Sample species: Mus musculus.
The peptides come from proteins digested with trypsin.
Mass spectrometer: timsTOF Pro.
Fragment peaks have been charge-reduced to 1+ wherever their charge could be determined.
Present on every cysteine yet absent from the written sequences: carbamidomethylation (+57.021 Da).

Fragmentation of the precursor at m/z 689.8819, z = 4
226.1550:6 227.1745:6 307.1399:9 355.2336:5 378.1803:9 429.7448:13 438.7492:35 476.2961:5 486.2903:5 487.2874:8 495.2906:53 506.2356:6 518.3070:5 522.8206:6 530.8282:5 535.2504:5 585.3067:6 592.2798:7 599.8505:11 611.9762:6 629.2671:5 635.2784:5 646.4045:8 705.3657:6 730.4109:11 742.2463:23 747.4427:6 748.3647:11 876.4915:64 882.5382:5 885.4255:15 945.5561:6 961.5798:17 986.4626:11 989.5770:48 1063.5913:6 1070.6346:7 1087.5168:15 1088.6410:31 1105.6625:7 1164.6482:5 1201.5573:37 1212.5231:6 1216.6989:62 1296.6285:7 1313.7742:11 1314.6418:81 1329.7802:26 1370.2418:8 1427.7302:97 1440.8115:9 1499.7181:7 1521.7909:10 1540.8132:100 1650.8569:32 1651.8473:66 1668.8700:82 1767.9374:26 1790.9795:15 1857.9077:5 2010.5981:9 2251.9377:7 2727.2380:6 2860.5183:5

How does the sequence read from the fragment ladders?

Converting the precursor at m/z 689.8819 (4+) to neutral mass gives 2755.498 Da.

From a start of water plus a proton (19.018), the y ions read from the C-terminal end:
y2 307.1399: +288.1221 = possibly C(+57.02) + K
y3 378.1803: +71.0404 = A
y4 506.2356: +128.0553 = Q
y5 635.2784: +129.0428 = E
y6 748.3647: +113.0863 = L/I
y7 885.4255: +137.0608 = H
y8 986.4626: +101.0371 = T
y9 1087.5168: +101.0542 = T
y10 1201.5573: +114.0405 = N
y11 1314.6418: +113.0845 = L/I
y12 1427.7302: +113.0884 = L/I
y13 1540.8132: +113.0830 = L/I
y14 1668.8700: +128.0568 = Q
y15 1767.9374: +99.0674 = V
Delta mass, final y ion to intact peptide (MH+): 988.57 = a stretch that the mass alone does not identify

b series | from N-terminus | start H+ (1.007):
b2 226.1550: +225.1477 = possibly K + P
b4 476.2961: +250.1411 = possibly H + L/I
b6 646.4045: +170.1084 = possibly A + V, or G + L/I
b7 747.4427: +101.0382 = T
b8 876.4915: +129.0488 = E
b9 989.5770: +113.0855 = L/I
b10 1088.6410: +99.0640 = V
b11 1216.6989: +128.0579 = Q
b12 1329.7802: +113.0813 = L/I

What the steps support is {225.1477}{250.1411}{170.1084}TELVQLLLNTTHLEQA{288.1221}; they leave the rest open. Any L could be I.

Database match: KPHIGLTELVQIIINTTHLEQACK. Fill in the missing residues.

KP accounts for the 225.1477 gap (calc. 225.148).
HI accounts for the 250.1411 gap (calc. 250.143).
GL accounts for the 170.1084 gap (calc. 170.106).
C[Carbamidomethyl]K accounts for the 288.1221 gap (calc. 288.126).
Total: 2755.505 Da calculated, 2755.498 Da from the precursor.

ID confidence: 99%
Matched peaks: 1540.81 = y13+, 1427.73 = y12+, 1668.87 = y14+, 1314.64 = y11+, 1651.85 = y14-NH3+, 876.49 = b8+, 1216.70 = b11+, 495.29 = b9++, 989.58 = b9+, 1201.56 = y10+, 438.75 = b8++, 1650.86 = y14-H2O+, 1088.64 = b10+, 1329.78 = b12+, 1767.94 = y15+, 961.58 = a9+, 885.43 = y7+, 1087.52 = y9+, 429.74 = b8-H2O++, 599.85 = b11-H2O++, 748.36 = y6+, 986.46 = y8+, 378.18 = y3+, 307.14 = y2+, 646.40 = b6+, 1070.63 = b10-H2O+, 1296.63 = y11-H2O+, 592.28 = y10-H2O++, 227.17 = internal II, 705.37 = y12-H2O++, 226.16 = b2+, 506.24 = y4+, 747.44 = b7+, 635.28 = y5+, 535.25 = y9-H2O++, 486.29 = b9-H2O++, 355.23 = internal QII, 518.31 = internal PHIGL, 476.30 = b4+